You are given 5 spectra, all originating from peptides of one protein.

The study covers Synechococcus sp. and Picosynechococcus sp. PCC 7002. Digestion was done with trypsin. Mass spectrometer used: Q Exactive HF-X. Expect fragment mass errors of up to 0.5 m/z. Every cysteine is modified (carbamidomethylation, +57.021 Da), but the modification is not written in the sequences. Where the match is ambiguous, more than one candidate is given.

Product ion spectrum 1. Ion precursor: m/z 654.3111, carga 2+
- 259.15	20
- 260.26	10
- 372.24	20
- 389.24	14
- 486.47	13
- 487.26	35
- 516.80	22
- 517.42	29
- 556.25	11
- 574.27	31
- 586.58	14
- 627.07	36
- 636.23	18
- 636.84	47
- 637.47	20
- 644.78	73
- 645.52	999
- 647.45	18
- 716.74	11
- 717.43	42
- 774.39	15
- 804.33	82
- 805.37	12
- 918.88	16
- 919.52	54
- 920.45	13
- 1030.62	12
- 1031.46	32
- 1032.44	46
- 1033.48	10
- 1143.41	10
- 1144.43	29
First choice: QM[Oxidation]LDSAEQEIK, 99%
Fragment annotation:
645.52	prec-H2O(2+)
804.33	y7
1032.44	y9
717.43	y6
487.26	b4-NH3
1031.46	b9-NH3
574.27	b5-NH3
517.42	y4
1144.43	b10-NH3
516.80	y9(2+)
259.15	b2-NH3
805.37	y7 M+1
1033.48	y9 M+1

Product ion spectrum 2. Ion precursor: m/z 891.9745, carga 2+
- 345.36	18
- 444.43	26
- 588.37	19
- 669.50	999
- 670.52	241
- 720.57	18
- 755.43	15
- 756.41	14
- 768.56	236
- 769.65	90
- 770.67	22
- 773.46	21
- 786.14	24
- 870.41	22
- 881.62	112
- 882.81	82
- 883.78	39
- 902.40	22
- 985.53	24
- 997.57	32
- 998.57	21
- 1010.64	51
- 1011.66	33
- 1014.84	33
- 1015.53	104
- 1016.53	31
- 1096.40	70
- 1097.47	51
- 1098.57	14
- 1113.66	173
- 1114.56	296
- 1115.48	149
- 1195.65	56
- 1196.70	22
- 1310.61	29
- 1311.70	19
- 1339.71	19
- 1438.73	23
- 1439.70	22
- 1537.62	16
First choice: LMVEDGQEIVPGAVVAR, 99%
Fragment annotation:
669.50	y7
1114.56	b10
670.52	y7 M+1
768.56	y8
1115.48	b10 M+1
881.62	y9
1015.53	b9
769.65	y8 M+1
882.81	y9 M+1
1195.65	y12
1010.64	y10
1011.66	y10 M+1
997.57	b9-H2O
1016.53	b9 M+1
1310.61	y13
444.43	y4
1438.73	b14
1196.70	y12 M+1
902.40	b8
773.46	b7
588.37	b5
1339.71	b13
345.36	y3
755.43	b7-H2O

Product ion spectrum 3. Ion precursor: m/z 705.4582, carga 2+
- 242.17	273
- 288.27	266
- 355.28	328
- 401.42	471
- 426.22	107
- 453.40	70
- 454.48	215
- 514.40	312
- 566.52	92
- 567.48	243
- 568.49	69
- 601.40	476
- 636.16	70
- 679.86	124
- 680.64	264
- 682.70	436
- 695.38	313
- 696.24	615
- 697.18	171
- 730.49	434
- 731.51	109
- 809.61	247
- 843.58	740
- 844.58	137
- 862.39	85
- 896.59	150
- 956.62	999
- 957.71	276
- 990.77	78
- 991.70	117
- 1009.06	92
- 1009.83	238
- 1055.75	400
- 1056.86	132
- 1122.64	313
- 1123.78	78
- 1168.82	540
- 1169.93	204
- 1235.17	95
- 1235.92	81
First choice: LQLVILESLILR, 99%
Fragment annotation:
956.62	y8
843.58	y7
696.24	prec-H2O(2+)
1168.82	y10
601.40	y5
401.42	y3
730.49	y6
1055.75	y9
355.28	b3
1122.64	b10
514.40	y4
957.71	y8 M+1
242.17	b2
288.27	y2
680.64	b6
809.61	b7
567.48	b5
1009.83	b9
454.48	b4
1169.93	y10 M+1
896.59	b8
844.58	y7 M+1
1056.86	y9 M+1
991.70	b9-H2O
731.51	y6 M+1
1123.78	b10 M+1
568.49	b5 M+1

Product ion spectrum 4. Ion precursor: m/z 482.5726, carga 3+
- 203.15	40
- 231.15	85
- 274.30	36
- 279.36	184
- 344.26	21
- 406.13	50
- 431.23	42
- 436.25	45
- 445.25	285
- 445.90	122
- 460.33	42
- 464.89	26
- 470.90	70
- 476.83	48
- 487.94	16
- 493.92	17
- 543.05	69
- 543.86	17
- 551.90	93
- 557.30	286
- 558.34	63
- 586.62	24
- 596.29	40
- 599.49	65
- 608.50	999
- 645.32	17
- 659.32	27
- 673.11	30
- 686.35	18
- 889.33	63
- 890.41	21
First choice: TEIQCKEPGEVR, 99%
Fragment annotation:
608.50	y10(2+)
557.30	y5
445.25	b7(2+)
279.36	y5(2+)
551.90	y9(2+)
231.15	b2
599.49	y10-H2O(2+)
889.33	b7
558.34	y5 M+1
436.25	b7-H2O(2+)
460.33	y4
203.15	a2
274.30	y2
673.11	y11(2+)
344.26	b3
890.41	b7 M+1
686.35	y6

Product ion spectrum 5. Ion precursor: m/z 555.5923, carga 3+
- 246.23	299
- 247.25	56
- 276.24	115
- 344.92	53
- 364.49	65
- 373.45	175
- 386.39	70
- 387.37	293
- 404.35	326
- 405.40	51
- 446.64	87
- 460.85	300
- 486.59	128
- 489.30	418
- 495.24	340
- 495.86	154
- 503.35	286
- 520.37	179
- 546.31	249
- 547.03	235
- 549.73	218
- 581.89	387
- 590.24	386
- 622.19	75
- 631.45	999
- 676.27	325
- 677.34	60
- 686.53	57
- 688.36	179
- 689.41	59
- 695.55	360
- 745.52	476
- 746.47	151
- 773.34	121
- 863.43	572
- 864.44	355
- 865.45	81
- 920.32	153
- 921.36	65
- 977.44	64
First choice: RDSDSDPFGGQVQTR, 99%
Fragment annotation:
631.45	y5
745.52	y7
489.30	b9(2+)
581.89	b11(2+)
695.55	b13(2+)
495.24	y9(2+)
404.35	y3
676.27	b6
460.85	b8(2+)
387.37	b7(2+)
503.35	y4
549.73	prec-H2O(3+)
688.36	y6
373.45	y7(2+)
920.32	b8
746.47	y7 M+1
773.34	b7
276.24	y2
446.64	y8(2+)
386.39	y3-H2O
921.36	b8 M+1
364.49	y7-H2O(2+)
977.44	b9
677.34	b6 M+1
689.41	y6 M+1
686.53	b13-H2O(2+)
344.92	y6(2+)
405.40	y3 M+1

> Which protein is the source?
DNA-directed RNA polymerase subunit beta' (rpoC2, B1XHW1, Picosynechococcus sp.).

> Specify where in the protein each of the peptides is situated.
QMLDSAEQEIK (70-80), LQLVILESLILR (826-837), RDSDSDPFGGQVQTR (838-852), LMVEDGQEIVPGAVVAR (853-869), TEIQCKEPGEVR (870-881).

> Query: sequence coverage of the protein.
In residues: 67 of 1331, or 5%.